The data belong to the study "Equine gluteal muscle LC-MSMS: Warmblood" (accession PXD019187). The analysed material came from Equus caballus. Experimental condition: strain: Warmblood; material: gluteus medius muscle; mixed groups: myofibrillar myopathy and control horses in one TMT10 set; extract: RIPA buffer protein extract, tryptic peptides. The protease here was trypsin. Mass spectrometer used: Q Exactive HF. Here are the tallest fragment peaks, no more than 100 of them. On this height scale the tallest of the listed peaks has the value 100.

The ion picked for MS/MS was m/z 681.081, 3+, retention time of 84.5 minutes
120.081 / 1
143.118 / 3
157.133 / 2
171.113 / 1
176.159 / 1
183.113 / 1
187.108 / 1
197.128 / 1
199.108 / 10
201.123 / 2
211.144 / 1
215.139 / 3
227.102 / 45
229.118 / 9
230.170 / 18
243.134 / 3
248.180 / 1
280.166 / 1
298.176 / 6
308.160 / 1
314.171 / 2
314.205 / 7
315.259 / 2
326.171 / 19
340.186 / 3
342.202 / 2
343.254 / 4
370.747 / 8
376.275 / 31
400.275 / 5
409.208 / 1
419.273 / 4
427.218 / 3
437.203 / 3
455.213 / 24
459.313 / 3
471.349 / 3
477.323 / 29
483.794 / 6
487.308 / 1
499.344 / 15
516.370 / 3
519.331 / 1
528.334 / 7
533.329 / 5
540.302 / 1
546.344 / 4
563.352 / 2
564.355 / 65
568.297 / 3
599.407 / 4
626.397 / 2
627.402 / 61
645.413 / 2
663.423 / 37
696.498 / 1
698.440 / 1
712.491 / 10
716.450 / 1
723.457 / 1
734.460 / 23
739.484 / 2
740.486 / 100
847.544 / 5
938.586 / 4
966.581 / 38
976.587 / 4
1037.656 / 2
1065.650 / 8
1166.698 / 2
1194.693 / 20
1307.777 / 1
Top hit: (+229.16)-IGVQLPEVELAVSTK(+229.16)
Assignment confidence: 0.99
Also possible: none
Modifications: a TMT 6/10/11-plex tag on the N-terminus and a TMT 6/10/11-plex tag on K15; Chemical formula: C87[13C]8H163N19[15N]2O27; Theoretical neutral mass: 2040.2236 Da; Share of listed intensity explained: 89%; Precursor neutral mass: 2040.221 Da
Marked peaks: b5 at 740.486, y3 at 564.355, b4 at 627.402, int PE at 227.102, b7 at 966.581, y4 at 663.423, y1 at 376.275, y2 at 477.323, int PEVE at 455.213, y5 at 734.460, b9 at 1194.693, int PEV at 326.171, intact tag at 230.170, b3 at 499.344, int PE-28 at 199.108, a5 at 712.491, int EV at 229.118, b8 at 1065.650, y6 at 847.544, b2 at 400.275, b1 at 343.254, a4 at 599.407, y3-18 at 546.344, y7 at 976.587, a7 at 938.586, int PEVEL at 568.297, int EL at 243.134, int LPE at 340.186, int EL-28 at 215.139, a3 at 471.349, int AV-28 at 143.118, y2-18 at 459.313, int EV-28 at 201.123, a8 at 1037.656, int VEL at 342.202, y4-18 at 645.413, a9 at 1166.698, a1 at 315.259, int ELA at 314.171, int VS at 187.108, b10 at 1307.777, int AV at 171.113, y5-18 at 716.450, int PEV-18 at 308.160, int LP at 211.144, b5-17 at 723.457